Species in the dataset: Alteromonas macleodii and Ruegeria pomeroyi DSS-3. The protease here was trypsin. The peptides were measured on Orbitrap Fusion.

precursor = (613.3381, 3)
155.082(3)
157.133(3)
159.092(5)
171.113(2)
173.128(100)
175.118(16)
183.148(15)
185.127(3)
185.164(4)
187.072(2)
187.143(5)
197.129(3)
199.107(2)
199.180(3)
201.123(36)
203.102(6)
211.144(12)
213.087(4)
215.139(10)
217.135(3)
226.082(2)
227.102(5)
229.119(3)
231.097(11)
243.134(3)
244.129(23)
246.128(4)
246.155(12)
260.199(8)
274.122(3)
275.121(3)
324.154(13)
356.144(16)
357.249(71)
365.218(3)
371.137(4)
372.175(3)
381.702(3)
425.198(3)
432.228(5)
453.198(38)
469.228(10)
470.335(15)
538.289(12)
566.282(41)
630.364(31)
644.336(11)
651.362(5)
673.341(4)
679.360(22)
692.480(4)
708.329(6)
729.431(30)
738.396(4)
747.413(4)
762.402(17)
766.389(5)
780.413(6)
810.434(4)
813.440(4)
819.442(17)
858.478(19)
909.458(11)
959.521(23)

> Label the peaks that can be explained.
260.199,y2
357.249,y3
470.335,y4
630.364,y5
729.431,y6
365.218,y6^2
858.478,y7
959.521,y8
819.442,y14^2
201.123,b2
766.389,b7
762.402,y13-NH3^2
810.434,y14-H2O^2
173.128,a2
738.396,a7
183.148,internal LP-CO
187.143,internal LT-CO
197.129,internal VP
199.107,internal PE-CO
203.102,internal TE-CO
211.144,internal LP
213.087,internal TE-H2O
215.139,internal LT
227.102,internal PE
229.119,internal EV
231.097,internal TE
243.134,internal EL
246.128,internal C(cam)L-CO
274.122,internal C(cam)L
324.154,internal PPE
356.144,internal PEE
372.175,internal EEL
453.198,internal PPEE
469.228,internal PEEL
566.282,internal PPEEL
679.360,internal PPEELL

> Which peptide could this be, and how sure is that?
{"TVPPEELLTEVC(cam)LPLK": 0.99}

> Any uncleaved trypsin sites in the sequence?
Missed cleavages: none.